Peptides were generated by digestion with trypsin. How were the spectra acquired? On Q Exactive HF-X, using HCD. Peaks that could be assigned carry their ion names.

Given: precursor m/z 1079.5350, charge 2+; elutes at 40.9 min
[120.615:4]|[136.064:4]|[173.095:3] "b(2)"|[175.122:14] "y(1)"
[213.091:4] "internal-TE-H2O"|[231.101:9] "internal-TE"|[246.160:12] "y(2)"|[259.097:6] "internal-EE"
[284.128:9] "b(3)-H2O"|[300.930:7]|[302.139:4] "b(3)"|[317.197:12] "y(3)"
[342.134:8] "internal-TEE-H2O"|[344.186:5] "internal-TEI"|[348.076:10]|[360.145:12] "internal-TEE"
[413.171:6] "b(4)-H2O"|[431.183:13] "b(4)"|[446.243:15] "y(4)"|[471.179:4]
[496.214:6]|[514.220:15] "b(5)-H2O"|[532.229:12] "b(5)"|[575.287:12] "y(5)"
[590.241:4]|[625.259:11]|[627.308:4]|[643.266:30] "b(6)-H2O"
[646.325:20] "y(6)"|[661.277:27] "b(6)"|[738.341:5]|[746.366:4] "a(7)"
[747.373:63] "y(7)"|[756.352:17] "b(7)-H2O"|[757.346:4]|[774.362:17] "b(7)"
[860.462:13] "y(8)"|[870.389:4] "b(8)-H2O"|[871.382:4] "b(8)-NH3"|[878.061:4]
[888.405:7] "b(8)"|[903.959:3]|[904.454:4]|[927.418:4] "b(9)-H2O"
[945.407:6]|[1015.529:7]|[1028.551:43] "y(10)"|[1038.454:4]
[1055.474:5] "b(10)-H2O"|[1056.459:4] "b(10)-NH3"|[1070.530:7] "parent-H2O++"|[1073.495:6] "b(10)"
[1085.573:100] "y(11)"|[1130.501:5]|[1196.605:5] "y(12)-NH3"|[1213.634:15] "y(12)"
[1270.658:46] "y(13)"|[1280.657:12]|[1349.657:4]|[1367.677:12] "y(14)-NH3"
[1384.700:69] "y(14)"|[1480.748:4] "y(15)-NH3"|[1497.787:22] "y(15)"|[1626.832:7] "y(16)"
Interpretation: ATEETEINGQGPAITAEEAAR
Probability correct: 0.99
Elemental formula: C88H144N26O37
Mass error: +17.1 ppm
Bonds covered: 18 of 20
Precursor neutral mass: 2157.055 Da
Stretches of unproven order: A1-T2, P12-A13